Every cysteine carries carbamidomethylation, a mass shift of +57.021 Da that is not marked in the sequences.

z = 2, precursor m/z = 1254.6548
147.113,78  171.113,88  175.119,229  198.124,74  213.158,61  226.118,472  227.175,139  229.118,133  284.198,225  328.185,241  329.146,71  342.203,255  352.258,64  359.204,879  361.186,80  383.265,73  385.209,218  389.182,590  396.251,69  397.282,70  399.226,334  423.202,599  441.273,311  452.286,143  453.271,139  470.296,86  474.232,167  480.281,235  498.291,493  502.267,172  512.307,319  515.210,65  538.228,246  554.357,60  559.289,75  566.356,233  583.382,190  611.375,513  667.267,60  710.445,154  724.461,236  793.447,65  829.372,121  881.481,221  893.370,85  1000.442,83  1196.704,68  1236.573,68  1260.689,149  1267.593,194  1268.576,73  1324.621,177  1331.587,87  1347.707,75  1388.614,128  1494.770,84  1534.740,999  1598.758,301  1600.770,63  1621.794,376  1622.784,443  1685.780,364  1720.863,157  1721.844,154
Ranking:
#1 LGIVDLLVSPLGPGLGNPEEN(deam)TM(ox)R, 99%
Modified residues: deamidation on N21 and oxidation on M23 | Formula: C109H182N28O37S | Theoretical neutral mass: 2507.2941 Da | Precursor mass error: +0.4 ppm | Intensity explained: 58% | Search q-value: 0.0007 | Measured neutral mass: 2507.295 Da
Fragment ions:
147.113,78[none]  171.113,88[b2]  175.119,229[y1]  198.124,74[none]  213.158,61[none]  226.118,472[none]  227.175,139[none]  229.118,133[none]  284.198,225[b3]  328.185,241[internal-IVD]  329.146,71[none]  342.203,255[internal-DLL]  352.258,64[none]  359.204,879[y3-CH4SO]  361.186,80[none]  383.265,73[b4]  385.209,218[internal-GIVD]  389.182,590[none]  396.251,69[none]  397.282,70[none]  399.226,334[none]  423.202,599[y3]  441.273,311[internal-IVDL]  452.286,143[none]  453.271,139[none]  470.296,86[a5]  474.232,167[y4-CH4SO]  480.281,235[b5-H2O]  498.291,493[b5]  502.267,172[none]  512.307,319[none]  515.210,65[none]  538.228,246[y4]  554.357,60[none]  559.289,75[none]  566.356,233[none]  583.382,190[a6]  611.375,513[b6]  667.267,60[y5]  710.445,154[none]  724.461,236[b7]  793.447,65[none]  829.372,121[y7-CH4SO]  881.481,221[none]  893.370,85[y7]  1000.442,83[none]  1196.704,68[none]  1236.573,68[none]  1260.689,149[none]  1267.593,194[y12-CH4SO]  1268.576,73[none]  1324.621,177[y13-CH4SO]  1331.587,87[y12]  1347.707,75[none]  1388.614,128[y13]  1494.770,84[none]  1534.740,999[y15-CH4SO]  1598.758,301[y15]  1600.770,63[none]  1621.794,376[none]  1622.784,443[none]  1685.780,364[y16]  1720.863,157[none]  1721.844,154[none]

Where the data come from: Organisms in this study: Spodoptera frugiperda and Trichoplusia ni. Experimental condition: strain: Sf21; material: cells; extract: tryptic peptides, high pH reversed-phase prefractionated; method: MaxQuant Andromeda peak list, HCD FTMS. Digested with trypsin. Fragment peaks have been charge-reduced to 1+ wherever their charge could be determined.